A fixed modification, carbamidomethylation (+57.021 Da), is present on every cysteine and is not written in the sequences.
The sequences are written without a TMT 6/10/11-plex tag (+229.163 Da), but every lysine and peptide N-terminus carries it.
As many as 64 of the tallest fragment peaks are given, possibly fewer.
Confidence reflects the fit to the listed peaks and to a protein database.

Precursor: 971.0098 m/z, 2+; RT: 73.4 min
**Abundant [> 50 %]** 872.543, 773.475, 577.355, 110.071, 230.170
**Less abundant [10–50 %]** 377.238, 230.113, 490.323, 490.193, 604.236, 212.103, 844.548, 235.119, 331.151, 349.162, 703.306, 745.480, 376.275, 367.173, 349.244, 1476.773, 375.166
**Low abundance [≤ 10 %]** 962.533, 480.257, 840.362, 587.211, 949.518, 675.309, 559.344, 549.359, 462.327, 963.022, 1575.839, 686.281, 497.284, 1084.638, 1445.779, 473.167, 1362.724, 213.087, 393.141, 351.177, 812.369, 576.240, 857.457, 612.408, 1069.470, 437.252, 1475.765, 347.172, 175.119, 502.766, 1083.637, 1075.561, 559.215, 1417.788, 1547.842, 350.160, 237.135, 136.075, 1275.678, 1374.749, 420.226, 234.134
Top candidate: FLSPVVPNYDNVHPN 0.99
Elemental formula: C87[13C]4H134N21[15N]O25; Monoisotopic mass: 1939.9995 Da; Mass error: +2.9 ppm; Matched intensity: 78%; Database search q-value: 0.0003; Termini: one end was not made by the enzyme
Fragment matches:
110.07 → imm H
136.08 → imm Y
212.10 → y2-H2O
213.09 → y2-NH3
230.11 → y2
230.17 → cleaved tag
235.12 → HP internal
237.14 → VH internal
349.16 → y3-H2O
349.24 → a1
351.18 → NVH internal
367.17 → y3
375.17 → PNY internal
377.24 → b1
393.14 → NYD internal
462.33 → a2
490.19 → PNYD internal
490.32 → b2
549.36 → a3
559.34 → b3-H2O
577.36 → b3
604.24 → PNYDN internal
703.31 → PNYDNV internal
745.48 → a5
773.48 → b5
840.36 → y7-H2O
844.55 → a6
872.54 → b6
1069.47 → y9
1083.64 → b8
1475.77 → b11

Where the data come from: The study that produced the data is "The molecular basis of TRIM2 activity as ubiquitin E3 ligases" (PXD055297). The study's record names Homo sapiens and Mus musculus. Sample conditions: method: TMT isobaric labelling, high pH reversed-phase fractionation, nanoLC-MS/MS DDA; fraction: fraction 3. Digestion protease: trypsin. Fragmentation method: HCD.